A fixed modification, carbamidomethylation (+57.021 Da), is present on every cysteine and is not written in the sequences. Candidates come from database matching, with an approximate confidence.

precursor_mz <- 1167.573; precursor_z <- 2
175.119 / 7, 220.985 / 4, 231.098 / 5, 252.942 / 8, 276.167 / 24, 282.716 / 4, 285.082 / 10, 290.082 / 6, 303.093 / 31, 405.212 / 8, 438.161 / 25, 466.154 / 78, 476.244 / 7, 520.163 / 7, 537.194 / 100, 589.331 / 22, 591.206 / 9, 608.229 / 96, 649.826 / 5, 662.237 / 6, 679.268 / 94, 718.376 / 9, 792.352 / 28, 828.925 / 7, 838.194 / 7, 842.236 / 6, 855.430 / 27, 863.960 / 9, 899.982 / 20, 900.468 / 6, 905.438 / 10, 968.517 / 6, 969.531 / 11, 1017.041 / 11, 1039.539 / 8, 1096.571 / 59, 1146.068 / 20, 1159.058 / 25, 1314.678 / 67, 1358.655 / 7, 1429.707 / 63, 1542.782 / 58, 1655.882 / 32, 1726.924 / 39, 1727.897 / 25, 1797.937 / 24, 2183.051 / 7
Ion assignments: y1 (175.119) | ET internal (231.098) | y2 (276.167) | b3-H2O (285.082) | b3 (303.093) | y3 (405.212) | a4 (438.161) | b4 (466.154) | y4 (476.244) | b5 (537.194) | y5 (589.331) | b6 (608.229) | b7 (679.268) | y6 (718.376) | b8 (792.352) | y7 (855.430) | y16^2 (863.960) | b9 (905.438) | y8 (968.517) | y9 (1039.539) | y10 (1096.571) | precursor-NH3^2 (1159.058) | y12 (1314.678) | y13 (1429.707) | y14 (1542.782) | y15 (1655.882) | y16 (1726.924) | y17 (1797.937)
Putative peptide: [Carbamyl]-GSDYAAALLDFAGALHELAETR (confidence 90%)
Mods: carbamylation on the N-terminus
Chemical formula: C102H156N28O35
Explained intensity: 85%
Neutral mass: 2333.131 Da
Order not shown by the fragments: G1-D3, F11-A12

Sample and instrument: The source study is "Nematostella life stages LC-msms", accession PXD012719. This one is from Nematostella vectensis. The proteins underwent trypsin digestion. Acquisition: HCD on Q Exactive.